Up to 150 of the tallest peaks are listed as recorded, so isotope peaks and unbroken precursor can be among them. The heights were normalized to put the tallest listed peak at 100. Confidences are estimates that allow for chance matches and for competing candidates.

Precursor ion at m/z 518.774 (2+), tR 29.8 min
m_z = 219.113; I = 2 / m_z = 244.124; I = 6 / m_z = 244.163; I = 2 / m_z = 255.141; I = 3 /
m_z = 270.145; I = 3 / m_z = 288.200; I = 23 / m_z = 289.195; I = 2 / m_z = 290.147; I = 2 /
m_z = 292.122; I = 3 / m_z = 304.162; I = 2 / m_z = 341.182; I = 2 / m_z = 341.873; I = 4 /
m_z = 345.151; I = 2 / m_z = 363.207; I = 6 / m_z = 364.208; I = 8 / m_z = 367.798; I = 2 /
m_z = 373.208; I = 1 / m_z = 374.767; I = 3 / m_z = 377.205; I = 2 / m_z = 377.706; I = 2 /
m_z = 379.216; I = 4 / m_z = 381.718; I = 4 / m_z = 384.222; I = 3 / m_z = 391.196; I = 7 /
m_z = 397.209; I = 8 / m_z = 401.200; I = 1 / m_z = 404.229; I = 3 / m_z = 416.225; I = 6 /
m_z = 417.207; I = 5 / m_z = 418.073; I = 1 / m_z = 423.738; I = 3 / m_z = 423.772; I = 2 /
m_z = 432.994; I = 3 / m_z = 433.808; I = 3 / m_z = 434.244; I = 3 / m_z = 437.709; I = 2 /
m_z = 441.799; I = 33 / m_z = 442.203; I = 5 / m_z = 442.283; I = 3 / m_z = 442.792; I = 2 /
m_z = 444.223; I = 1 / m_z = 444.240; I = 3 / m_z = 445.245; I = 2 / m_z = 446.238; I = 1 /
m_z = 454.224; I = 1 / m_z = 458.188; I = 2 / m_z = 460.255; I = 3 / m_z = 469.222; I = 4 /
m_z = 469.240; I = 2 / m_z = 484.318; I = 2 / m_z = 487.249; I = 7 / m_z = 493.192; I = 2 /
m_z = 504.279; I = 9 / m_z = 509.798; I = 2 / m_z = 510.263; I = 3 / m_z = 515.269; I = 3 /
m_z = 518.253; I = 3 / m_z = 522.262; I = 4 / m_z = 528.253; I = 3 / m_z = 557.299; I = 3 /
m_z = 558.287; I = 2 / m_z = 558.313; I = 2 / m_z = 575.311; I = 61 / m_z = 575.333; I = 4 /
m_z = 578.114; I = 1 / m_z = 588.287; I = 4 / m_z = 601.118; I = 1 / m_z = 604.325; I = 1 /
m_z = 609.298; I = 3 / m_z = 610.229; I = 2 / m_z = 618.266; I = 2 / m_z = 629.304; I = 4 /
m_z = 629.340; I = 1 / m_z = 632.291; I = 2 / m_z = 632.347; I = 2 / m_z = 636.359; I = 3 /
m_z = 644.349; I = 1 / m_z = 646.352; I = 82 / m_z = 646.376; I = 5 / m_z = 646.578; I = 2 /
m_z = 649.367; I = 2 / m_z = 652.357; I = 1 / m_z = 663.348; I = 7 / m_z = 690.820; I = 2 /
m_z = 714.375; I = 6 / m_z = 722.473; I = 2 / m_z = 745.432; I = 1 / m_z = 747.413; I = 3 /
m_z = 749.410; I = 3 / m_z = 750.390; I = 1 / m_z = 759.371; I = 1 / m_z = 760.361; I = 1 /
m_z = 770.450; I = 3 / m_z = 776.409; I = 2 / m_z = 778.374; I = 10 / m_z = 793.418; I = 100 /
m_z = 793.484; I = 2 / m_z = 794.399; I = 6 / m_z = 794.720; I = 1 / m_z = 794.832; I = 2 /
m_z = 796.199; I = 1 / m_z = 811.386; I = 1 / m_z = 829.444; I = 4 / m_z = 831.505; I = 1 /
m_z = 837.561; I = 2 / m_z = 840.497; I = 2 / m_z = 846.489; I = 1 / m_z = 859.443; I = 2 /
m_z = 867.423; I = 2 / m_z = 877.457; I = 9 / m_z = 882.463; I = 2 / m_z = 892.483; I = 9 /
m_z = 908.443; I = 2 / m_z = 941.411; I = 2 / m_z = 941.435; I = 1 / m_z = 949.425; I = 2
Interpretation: SGVFAATDLR [99%]
Molecular formula: C45H73N13O15 | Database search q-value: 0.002 | Organism: Caulobacter vibrioides | Residues whose order the peaks leave open: S1-G2, T7-D8, L9-R10
Fragment matches: 219.11 internal FA, 244.12 b3, 288.20 y2, 290.15 internal FAA, 304.16 internal GVF, 391.20 b4, 397.21 y7²⁺, 401.20 internal ATDL, 444.22 b5-H2O, 487.25 y4-NH3, 504.28 y4, 510.26 parent-NH3²⁺, 515.27 b6-H2O, 557.30 y5-H2O, 558.29 y5-NH3, 575.31 y5, 646.35 y6, 776.41 y7-NH3, 793.42 y7, 892.48 y8

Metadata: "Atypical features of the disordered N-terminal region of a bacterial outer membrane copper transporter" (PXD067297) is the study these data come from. The analysed material came from Caulobacter vibrioides NA1000. The peptides come from proteins digested with trypsin. The data come from timsTOF Pro.